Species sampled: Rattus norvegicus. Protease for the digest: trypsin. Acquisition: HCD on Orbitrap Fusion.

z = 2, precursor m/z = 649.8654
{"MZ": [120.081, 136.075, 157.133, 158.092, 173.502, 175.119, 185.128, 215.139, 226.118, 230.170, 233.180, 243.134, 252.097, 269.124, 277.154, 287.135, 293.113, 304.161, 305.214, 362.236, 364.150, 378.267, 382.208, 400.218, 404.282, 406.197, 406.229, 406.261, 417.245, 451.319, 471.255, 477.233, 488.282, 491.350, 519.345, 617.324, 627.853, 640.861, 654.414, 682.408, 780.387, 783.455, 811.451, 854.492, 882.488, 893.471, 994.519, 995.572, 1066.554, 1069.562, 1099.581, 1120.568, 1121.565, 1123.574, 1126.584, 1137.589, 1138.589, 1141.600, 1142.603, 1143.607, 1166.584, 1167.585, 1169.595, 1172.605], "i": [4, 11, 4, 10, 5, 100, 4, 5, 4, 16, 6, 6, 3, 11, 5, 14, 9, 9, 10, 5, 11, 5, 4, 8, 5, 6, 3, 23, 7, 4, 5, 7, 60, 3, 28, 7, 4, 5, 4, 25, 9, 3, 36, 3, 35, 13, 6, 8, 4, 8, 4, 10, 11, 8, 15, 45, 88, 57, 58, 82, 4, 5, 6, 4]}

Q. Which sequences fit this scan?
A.
1. [TMTpro]-TLYEALER (0.99)

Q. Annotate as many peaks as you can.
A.
ion	m/z
immonium Y	136.075
AL-CO internal	157.133
y_1-NH3	158.092
y_1	175.119
AL internal	185.128
LE-CO internal	215.139
LE internal	243.134
LY internal	277.154
y_2-NH3	287.135
YE internal	293.113
y_2	304.161
tag ion	305.214
YEA internal	364.150
a_1	378.267
y_3-NH3	400.218
LYE internal	406.197
b_1	406.261
y_3	417.245
y_4-NH3	471.255
LYEA internal	477.233
y_4	488.282
a_2	491.350
b_2	519.345
y_5	617.324
p-H2O(2+)	640.861
a_3	654.414
b_3	682.408
y_6	780.387
a_4	783.455
b_4	811.451
a_5	854.492
b_5	882.488
y_7	893.471
b_6	995.572

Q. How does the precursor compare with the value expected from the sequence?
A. Theoretical m/z = 649.8674, thus error = -3.1 ppm.

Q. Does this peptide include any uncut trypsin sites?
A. Missed cleavages: none.